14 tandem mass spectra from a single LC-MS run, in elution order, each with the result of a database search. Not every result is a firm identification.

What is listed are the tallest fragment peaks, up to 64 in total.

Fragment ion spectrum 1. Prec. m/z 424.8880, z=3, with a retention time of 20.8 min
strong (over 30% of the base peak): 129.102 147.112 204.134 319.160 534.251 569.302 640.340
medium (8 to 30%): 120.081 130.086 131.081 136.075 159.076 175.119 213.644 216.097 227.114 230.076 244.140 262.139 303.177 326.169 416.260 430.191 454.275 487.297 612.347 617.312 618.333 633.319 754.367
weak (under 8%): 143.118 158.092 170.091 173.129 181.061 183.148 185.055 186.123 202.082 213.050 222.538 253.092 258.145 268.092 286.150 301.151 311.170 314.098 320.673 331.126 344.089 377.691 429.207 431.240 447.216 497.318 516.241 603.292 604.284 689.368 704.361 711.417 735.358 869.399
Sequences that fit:
1. SRPLN[+0.9840]AVSQDGK (confident)
Mods: deamidation on N5 | Explained intensity: 61% | Bonds covered: 9 of 11 | Neutral mass: 1271.642 Da | Residues whose order the peaks leave open: S1-R2, P3-L4
Annotation: 147.112 y1, 204.134 y2, 319.160 y3, 447.216 y4, 534.251 y5, 633.319 y6, 704.361 y7, 244.140 b2, 454.275 b4, 569.302 b5, 640.340 b6, 320.673 b6^2+, 129.102 y1-H2O, 130.086 y1-NH3, 186.123 y2-H2O, 301.151 y3-H2O, 429.207 y4-H2O, 430.191 y4-NH3, 516.241 y5-H2O, 227.114 b2-NH3, 612.347 a6, 216.097 int SQ, 258.145 int AVS, 326.169 int PLN[+0.9840], 331.126 int SQD

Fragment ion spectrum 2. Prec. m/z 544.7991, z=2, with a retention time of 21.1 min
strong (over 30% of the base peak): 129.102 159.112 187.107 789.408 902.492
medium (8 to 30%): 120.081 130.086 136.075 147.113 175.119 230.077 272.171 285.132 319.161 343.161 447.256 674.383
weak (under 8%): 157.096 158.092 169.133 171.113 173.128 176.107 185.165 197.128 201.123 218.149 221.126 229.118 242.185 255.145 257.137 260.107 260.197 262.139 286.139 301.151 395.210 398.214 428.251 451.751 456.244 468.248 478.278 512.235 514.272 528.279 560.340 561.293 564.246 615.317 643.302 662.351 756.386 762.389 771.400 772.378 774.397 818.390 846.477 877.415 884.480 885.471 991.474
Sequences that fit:
1. SVLN[+0.9840]NLKGDK (probable)
Mods: deamidation on N4 | Explained intensity: 68% | Bonds covered: 8 of 9 | Species: Mus musculus | Neutral mass: 1087.584 Da | Residues whose order the peaks leave open: S1-V2
Annotation: 147.113 y1, 262.139 y2, 319.161 y3, 447.256 y4, 560.340 y5, 674.383 y6, 789.408 y7, 395.210 y7^2+, 902.492 y8, 451.751 y8^2+, 187.107 b2, 129.102 y1-H2O, 130.086 y1-NH3, 301.151 y3-H2O, 771.400 y7-H2O, 772.378 y7-NH3, 884.480 y8-H2O, 885.471 y8-NH3, 512.235 b5-NH3, 159.112 a2, 201.123 int LN[+0.9840]-CO, 229.118 int LN[+0.9840], 230.077 int N[+0.9840]N, 242.185 int LK, 343.161 int LN[+0.9840]N, 456.244 int LN[+0.9840]NL

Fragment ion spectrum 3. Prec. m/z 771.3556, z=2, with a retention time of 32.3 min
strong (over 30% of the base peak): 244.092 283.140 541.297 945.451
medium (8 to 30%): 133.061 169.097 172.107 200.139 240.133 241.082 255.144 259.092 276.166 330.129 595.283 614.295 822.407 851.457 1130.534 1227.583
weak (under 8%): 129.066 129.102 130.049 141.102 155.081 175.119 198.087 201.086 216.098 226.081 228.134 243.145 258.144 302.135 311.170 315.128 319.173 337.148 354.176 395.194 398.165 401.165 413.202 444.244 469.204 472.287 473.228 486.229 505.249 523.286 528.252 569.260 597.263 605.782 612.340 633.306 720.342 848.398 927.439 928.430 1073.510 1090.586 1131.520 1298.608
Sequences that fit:
1. N[+0.9840]QAPGQPGASQWGSR (probable)
Mods: deamidation on N1 | Explained intensity: 55% | Bonds covered: 11 of 14 | Species: Mus musculus | Neutral mass: 1540.697 Da | Residues whose order the peaks leave open: N1-Q2, G8-A9, G13-S14
Annotation: 175.119 y1, 319.173 y3, 505.249 y4, 633.306 y5, 720.342 y6, 848.398 y8, 945.451 y9, 473.228 y9^2+, 1073.510 y10, 1130.534 y11, 1227.583 y12, 614.295 y12^2+, 1298.608 y13, 244.092 b2, 315.128 b3, 469.204 b5, 597.263 b6, 927.439 y9-H2O, 928.430 y9-NH3, 528.252 y10-H2O^2+, 605.782 y12-NH3^2+, 226.081 b2-H2O, 216.098 a2, 129.066 int GA, 141.102 int AP-CO, 155.081 int PG, 169.097 int AP, 283.140 int PGQ, 354.176 int QAPG

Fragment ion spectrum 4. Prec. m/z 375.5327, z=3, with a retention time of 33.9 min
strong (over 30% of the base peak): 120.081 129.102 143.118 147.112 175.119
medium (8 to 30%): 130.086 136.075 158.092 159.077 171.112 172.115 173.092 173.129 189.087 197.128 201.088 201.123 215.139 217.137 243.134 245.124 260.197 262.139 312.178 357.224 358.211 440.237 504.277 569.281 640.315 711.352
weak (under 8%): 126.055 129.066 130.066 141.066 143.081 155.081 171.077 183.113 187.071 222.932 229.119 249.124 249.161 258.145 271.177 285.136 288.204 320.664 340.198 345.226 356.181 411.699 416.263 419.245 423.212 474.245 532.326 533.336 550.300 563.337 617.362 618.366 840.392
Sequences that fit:
1. GLLEAAEQHR at M+1 (confident)
Mods: none | Explained intensity: 33% | Bonds covered: 8 of 9 | Species: Mus musculus | Neutral mass: 1123.576 Da (M+1 peak) | Residues whose order the peaks leave open: G1-L2
Annotation: 175.119 y1, 312.178 y2, 440.237 y3, 569.281 y4, 640.315 y5, 320.664 y5^2+, 711.352 y6, 356.181 y6^2+, 840.392 y7, 171.112 b2, 158.092 y1-NH3, 423.212 y3-NH3, 411.699 y7-H2O^2+, 143.118 a2

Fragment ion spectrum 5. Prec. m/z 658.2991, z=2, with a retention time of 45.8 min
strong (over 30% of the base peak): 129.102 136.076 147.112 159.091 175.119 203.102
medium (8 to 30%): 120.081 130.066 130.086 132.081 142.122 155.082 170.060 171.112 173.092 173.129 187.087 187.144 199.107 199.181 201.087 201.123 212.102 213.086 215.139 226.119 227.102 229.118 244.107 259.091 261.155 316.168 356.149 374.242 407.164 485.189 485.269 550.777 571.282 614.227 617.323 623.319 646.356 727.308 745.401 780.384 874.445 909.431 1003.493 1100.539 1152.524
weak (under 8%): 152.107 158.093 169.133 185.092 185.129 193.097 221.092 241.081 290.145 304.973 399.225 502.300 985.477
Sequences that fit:
1. YGWEYN[+0.9840]QQVK (confident)
Mods: deamidation on N6 | Explained intensity: 41% | Bonds covered: 8 of 9 | Species: Mus musculus | Neutral mass: 1314.584 Da | Residues whose order the peaks leave open: Q8-V9
Annotation: 147.112 y1, 374.242 y3, 502.300 y4, 617.323 y5, 780.384 y6, 909.431 y7, 1152.524 y9, 221.092 b2, 407.164 b3, 129.102 y1-H2O, 130.086 y1-NH3, 485.269 y4-NH3, 193.097 a2, 136.076 imm(Y), 159.091 imm(W)

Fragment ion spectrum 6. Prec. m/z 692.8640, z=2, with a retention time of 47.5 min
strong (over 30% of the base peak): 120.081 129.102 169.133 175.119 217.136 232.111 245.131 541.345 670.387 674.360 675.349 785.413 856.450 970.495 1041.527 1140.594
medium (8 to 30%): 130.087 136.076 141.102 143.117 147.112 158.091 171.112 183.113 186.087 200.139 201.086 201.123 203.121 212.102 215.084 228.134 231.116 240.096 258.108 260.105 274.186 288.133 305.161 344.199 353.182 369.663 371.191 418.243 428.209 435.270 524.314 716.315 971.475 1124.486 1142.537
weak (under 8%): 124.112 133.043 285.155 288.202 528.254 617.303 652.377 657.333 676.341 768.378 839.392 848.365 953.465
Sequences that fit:
1. IMVANAN[+0.9840]EPGVLR (confident)
Mods: deamidation on N7 | Explained intensity: 52% | Bonds covered: 9 of 12 | Species: Mus musculus | Neutral mass: 1383.713 Da | Residues whose order the peaks leave open: I1-M2, P9-V11
Annotation: 175.119 y1, 288.202 y2, 541.345 y5, 670.387 y6, 785.413 y7, 856.450 y8, 970.495 y9, 1041.527 y10, 1140.594 y11, 245.131 b2, 344.199 b3, 158.091 y1-NH3, 524.314 y5-NH3, 652.377 y6-H2O, 953.465 y9-NH3, 217.136 a2, 143.117 int VA-CO, 171.112 int VA, 186.087 int AN, 203.121 int MV-CO, 231.116 int MV, 285.155 int VAN

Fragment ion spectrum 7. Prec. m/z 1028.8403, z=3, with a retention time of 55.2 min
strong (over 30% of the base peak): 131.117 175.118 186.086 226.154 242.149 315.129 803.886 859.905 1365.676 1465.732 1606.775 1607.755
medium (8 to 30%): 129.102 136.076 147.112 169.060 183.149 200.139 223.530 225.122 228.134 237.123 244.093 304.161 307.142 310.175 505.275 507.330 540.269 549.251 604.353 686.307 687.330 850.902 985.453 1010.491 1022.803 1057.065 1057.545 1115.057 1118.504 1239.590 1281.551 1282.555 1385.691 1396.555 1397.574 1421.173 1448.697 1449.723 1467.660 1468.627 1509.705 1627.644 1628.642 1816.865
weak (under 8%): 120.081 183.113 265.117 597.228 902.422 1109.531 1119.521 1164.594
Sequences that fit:
1. LQN[+0.9840]GPMNVDAPKPLPPGELQAEVHGDTEK at M+2 (likely)
2. LQNGPMN[+0.9840]VDAPKPLPPGELQAEVHGDTEK at M+2 (unlikely)
Species: Mus musculus | Neutral mass: 3083.499 Da (M+2 peak)
Annotation for the first candidate: 147.112 y1, 549.251 y5, 686.307 y6, 985.453 y9, 1509.705 y14, 1606.775 y15, 803.886 y15^2+, 1421.173 y27^2+, 242.149 b2, 129.102 y1-H2O, 225.122 b2-NH3

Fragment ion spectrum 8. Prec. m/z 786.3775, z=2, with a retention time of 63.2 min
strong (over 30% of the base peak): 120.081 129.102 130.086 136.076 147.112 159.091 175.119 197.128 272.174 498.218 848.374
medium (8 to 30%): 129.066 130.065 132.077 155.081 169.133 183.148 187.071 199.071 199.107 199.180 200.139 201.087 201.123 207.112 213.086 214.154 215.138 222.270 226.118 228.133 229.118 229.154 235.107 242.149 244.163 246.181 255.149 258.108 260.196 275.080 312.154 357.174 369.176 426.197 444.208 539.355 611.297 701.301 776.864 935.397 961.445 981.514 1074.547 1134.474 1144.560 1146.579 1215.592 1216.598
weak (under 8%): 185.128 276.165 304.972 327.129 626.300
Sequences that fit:
1. [+26.0157]-LGDGELLFEC[+57.0215]AGHK (probable)
Mods: an acetaldehyde adduct on the N-terminus and carbamidomethylation on C10 | Explained intensity: 37% | Bonds covered: 8 of 13 | Species: Mus musculus | Neutral mass: 1570.740 Da | Residues whose order the peaks leave open: L1-G2, E9-H13
Annotation: 147.112 y1, 701.301 y6, 848.374 y7, 961.445 y8, 1074.547 y9, 197.128 b2, 312.154 b3, 369.176 b4, 498.218 b5, 611.297 b6, 129.102 y1-H2O, 130.086 y1-NH3, 169.133 a2, 120.081 imm(F)

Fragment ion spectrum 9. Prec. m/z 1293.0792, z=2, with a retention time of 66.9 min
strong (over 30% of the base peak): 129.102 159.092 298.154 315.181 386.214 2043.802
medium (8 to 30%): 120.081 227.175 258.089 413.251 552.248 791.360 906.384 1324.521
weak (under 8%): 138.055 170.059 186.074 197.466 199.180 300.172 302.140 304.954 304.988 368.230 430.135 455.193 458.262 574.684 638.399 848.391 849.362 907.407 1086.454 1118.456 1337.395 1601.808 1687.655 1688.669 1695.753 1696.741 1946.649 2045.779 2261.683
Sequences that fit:
1. LLWKPSGDFTDSESDDFEEPGGR at M+1 (probable)
Mods: none | Explained intensity: 60% | Bonds covered: 9 of 22 | Species: Mus musculus | Neutral mass: 2584.144 Da (M+1 peak) | Residues whose order the peaks leave open: S6-D8, F9-D11, S12-D15, F17-E19, P20-R23
Annotation: 386.214 y4, 791.360 y7, 906.384 y8, 1324.521 y12, 1687.655 y15, 2043.802 y19, 1086.454 y20^2+, 227.175 b2, 413.251 b3, 638.399 b5, 199.180 a2, 315.181 int WK, 120.081 imm(F), 159.092 imm(W), 1688.669 y15 isotope

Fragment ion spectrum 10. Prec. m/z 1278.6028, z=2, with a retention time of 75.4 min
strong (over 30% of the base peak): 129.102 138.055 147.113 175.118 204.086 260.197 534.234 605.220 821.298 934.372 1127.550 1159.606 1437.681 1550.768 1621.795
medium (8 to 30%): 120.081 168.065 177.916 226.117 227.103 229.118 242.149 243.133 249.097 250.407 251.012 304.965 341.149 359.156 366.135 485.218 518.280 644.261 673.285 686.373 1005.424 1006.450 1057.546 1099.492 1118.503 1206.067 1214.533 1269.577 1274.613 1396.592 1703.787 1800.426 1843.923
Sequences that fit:
1. KDDMDSEIAIYDGRWEIEELK at M+1 (confident)
Mods: none | Explained intensity: 54% | Bonds covered: 11 of 20 | Species: Mus musculus | Neutral mass: 2555.191 Da (M+1 peak) | Residues whose order the peaks leave open: K1-D3, M4-D5, S6-E7, G13-I17
Annotation: 147.113 y1, 260.197 y2, 518.280 y4, 1159.606 y9, 1274.613 y10, 1437.681 y11, 1550.768 y12, 1621.795 y13, 359.156 b3, 605.220 b5, 821.298 b7, 934.372 b8, 1005.424 b9, 1118.503 b10, 1396.592 b12, 129.102 y1-H2O, 226.117 b2-H2O, 227.103 b2-NH3, 341.149 b3-H2O, 1269.577 precursor-NH3^2+, 243.133 int EI

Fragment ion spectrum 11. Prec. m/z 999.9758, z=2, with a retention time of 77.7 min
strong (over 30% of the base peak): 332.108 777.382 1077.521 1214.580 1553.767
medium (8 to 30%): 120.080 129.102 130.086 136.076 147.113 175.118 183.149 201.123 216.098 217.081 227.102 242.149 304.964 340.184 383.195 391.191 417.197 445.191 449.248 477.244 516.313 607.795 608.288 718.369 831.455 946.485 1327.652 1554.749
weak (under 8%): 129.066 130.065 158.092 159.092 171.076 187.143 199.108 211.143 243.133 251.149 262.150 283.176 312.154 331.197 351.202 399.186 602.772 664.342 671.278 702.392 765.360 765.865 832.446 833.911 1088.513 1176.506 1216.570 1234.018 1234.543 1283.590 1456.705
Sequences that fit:
1. TDDIPELHMDLSDIVER at M+1 (confident)
Mods: none | Explained intensity: 68% | Bonds covered: 12 of 16 | Species: Mus musculus | Neutral mass: 1997.937 Da (M+1 peak) | Residues whose order the peaks leave open: T1-D2, S12-D13, I14-E16
Annotation: 175.118 y1, 516.313 y4, 718.369 y6, 831.455 y7, 946.485 y8, 1077.521 y9, 1214.580 y10, 607.795 y10^2+, 1327.652 y11, 1456.705 y12, 1553.767 y13, 777.382 y13^2+, 217.081 b2, 332.108 b3, 445.191 b4, 158.092 y1-NH3, 417.197 a4, 183.149 int IP-CO, 199.108 int PE-CO, 201.123 int LS, 211.143 int IP, 227.102 int PE, 243.133 int EL, 251.149 int LH, 340.184 int IPE, 477.244 int PELH, 608.288 int PELHM

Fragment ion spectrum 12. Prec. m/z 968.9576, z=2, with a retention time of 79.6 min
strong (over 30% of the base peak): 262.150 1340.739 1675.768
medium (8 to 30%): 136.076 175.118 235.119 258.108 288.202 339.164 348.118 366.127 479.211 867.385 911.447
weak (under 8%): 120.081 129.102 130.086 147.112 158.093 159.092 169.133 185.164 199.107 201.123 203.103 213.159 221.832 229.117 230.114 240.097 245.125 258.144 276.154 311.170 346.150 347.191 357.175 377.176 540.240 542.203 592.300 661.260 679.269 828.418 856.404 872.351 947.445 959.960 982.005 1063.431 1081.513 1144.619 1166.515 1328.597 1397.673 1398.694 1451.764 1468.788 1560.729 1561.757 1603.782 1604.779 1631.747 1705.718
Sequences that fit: not identified
Neutral mass: 1935.901 Da

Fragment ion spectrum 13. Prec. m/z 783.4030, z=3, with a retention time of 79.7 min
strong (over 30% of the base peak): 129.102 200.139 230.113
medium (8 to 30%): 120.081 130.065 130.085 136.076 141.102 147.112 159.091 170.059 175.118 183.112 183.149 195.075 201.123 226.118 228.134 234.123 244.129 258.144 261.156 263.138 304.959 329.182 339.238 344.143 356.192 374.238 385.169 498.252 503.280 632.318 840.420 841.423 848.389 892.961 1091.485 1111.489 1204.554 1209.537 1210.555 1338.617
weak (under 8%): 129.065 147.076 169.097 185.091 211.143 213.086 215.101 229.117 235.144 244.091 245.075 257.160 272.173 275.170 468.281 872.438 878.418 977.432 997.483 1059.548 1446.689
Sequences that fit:
1. TQVYAPLKELLNESEEEINK at M+1 (confident)
Mods: none | Explained intensity: 46% | Bonds covered: 13 of 19 | Species: Mus musculus | Neutral mass: 2347.187 Da (M+1 peak) | Residues whose order the peaks leave open: T1-Q2, Y4-A5, P6-K8, E9-L10, S14-E15
Annotation: 147.112 y1, 261.156 y2, 374.238 y3, 503.280 y4, 632.318 y5, 848.389 y7, 977.432 y8, 1091.485 y9, 1204.554 y10, 1446.689 y12, 892.961 y15^2+, 1059.548 y18^2+, 230.113 b2, 329.182 b3, 129.102 y1-H2O, 130.085 y1-NH3, 244.129 y2-NH3, 213.086 b2-NH3, 339.238 int PLK, 468.281 int PLKE, 136.076 imm(Y)

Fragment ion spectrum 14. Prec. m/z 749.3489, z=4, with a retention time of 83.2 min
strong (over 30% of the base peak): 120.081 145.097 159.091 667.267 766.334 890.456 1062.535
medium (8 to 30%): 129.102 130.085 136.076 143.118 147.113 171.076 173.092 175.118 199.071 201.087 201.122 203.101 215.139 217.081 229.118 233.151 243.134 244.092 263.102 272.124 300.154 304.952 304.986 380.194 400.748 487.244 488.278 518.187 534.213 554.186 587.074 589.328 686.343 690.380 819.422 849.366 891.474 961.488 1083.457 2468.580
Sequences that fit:
1. DAHDDIVTSEVDFTSEAVTAAETTEALR at M+1 (probable)
Mods: none | Explained intensity: 64% | Bonds covered: 12 of 27 | Species: Mus musculus | Neutral mass: 2993.366 Da (M+1 peak) | Residues whose order the peaks leave open: D1-D5, T8-E10, V11-V18, E25-L27
Annotation: 175.118 y1, 488.278 y4, 589.328 y5, 690.380 y6, 819.422 y7, 890.456 y8, 961.488 y9, 1062.535 y10, 554.186 b5, 667.267 b6, 766.334 b7, 1083.457 b10, 849.366 b8-H2O, 145.097 int TA-CO, 173.092 int TA, 199.071 int SE-H2O, 201.087 int EA, 201.122 int VT, 203.101 int TT, 217.081 int SE, 229.118 int DI, 263.102 int DF, 272.124 int AAE, 300.154 int EAV, 120.081 imm(F)

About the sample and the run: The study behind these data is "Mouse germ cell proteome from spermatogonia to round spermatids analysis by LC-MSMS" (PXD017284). The biological source of the sample is Mus musculus. Recorded for this sample: material: male germ cells; time: round spermatids; fraction: fraction 1. For digestion, trypsin was used. Instrument used: Q Exactive HF. Fragmentation used: HCD.